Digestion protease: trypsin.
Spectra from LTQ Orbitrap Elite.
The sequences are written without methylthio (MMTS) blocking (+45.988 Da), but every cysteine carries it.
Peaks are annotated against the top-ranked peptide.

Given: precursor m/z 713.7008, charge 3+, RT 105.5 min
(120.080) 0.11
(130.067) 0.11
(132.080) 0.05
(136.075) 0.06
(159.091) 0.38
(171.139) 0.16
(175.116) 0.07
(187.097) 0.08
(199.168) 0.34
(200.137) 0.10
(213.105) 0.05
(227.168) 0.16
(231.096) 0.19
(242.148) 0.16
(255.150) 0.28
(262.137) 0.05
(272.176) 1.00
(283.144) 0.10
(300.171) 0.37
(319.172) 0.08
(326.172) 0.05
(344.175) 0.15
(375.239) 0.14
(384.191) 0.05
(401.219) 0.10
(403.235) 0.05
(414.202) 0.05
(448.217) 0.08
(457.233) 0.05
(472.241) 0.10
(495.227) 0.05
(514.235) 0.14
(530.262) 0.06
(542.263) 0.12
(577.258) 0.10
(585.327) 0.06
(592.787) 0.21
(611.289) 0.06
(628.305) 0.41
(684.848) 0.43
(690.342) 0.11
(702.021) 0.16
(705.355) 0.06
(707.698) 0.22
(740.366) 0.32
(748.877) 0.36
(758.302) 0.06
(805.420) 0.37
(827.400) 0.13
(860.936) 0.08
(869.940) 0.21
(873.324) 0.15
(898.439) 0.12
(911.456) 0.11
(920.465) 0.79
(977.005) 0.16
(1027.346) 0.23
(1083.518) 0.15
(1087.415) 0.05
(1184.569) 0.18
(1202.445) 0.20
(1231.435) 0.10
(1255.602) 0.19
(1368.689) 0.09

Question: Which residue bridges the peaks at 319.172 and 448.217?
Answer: The two peaks differ by 129.045; this matches glutamate (E), residue mass 129.043.

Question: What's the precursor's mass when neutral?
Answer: 2138.081 Da, where the mass equals 3 times (m/z − 1.00728).

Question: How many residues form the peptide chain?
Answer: 19 residues long.

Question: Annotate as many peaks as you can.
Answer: y1 +R at 175.12; y3 +GS at 319.17; y4 +E at 448.22; y5 +E at 577.26; y6 +L at 690.34; y7 +H at 827.40; y7^2 at 414.20; y8 +A at 898.44; y10 +GQ at 1083.52; y10^2 at 542.26; y11 +T at 1184.57; y11^2 at 592.79; y12 +A at 1255.60; y12^2 at 628.31; y13 +L at 1368.69; y13^2 at 684.85; y14^2 +Q at 748.88; y15^2 +L at 805.42; y16^2 +E at 869.94; y17^2 +T at 920.47; y18^2 +L at 977.01; b2 +WL at 300.17; b3 +T at 401.22; b4 +E at 530.26; y14-NH3^2 at 740.37; y16-H2O^2 at 860.94; y17-H2O^2 at 911.46; a2 at 272.18; precursor-H2O^3 at 707.70; int(TE) at 231.10; int(LQ) at 242.15; int(TELQ) at 472.24; immonium W at 159.09

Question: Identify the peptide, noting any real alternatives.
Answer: {"WLTELQLATGQAHLEEGSR": "99%"}